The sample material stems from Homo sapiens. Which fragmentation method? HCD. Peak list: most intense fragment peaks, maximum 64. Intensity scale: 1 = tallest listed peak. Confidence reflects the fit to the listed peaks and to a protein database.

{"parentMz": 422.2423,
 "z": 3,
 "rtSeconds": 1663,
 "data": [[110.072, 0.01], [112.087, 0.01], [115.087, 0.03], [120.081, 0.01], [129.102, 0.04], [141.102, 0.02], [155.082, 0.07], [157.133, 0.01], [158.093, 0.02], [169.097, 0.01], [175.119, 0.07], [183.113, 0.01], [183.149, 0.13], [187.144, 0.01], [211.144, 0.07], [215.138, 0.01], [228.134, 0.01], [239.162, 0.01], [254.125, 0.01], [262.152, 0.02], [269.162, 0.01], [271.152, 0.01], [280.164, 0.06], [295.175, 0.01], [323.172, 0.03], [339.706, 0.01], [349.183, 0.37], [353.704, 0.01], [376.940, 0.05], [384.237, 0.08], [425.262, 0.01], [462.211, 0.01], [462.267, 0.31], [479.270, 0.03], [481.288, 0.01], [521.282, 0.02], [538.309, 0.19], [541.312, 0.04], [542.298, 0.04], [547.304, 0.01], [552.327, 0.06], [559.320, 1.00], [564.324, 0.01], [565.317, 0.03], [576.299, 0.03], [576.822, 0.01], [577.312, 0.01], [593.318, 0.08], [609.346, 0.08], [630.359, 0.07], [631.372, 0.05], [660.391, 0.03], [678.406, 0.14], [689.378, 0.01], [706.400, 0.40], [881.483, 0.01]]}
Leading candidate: LNRPGPAPLSSR
Conf.: confident
Theoretical neutral mass: 1263.7048 Da
Protein: Ribosome quality control complex subunit TCF25 (TCF25, Q9BQ70)
Location: 163-174
Organism: Homo sapiens
Order not shown by the fragments: L1-N2
Peak identities: imm. R-NH3 112.09, int(PA-CO) 141.10, int(PG) 155.08, y1-NH3+ 158.09, int(PA) 169.10, y1+ 175.12, int(PL-CO) 183.15, int(PL) 211.14, b2+ 228.13, y2+ 262.15, int(NR) 271.15, y5++ 280.16, int(PGPA) 323.17, y3+ 349.18, b7++ 353.70, b3+ 384.24, y4+ 462.27, b4+ 481.29, b5-NH3+ 521.28, b5+ 538.31, y5-H2O+ 541.31, y5-NH3+ 542.30, y5+ 559.32, y6+ 630.36, a7+ 678.41, b7-NH3+ 689.38, b7+ 706.40, y9+ 881.48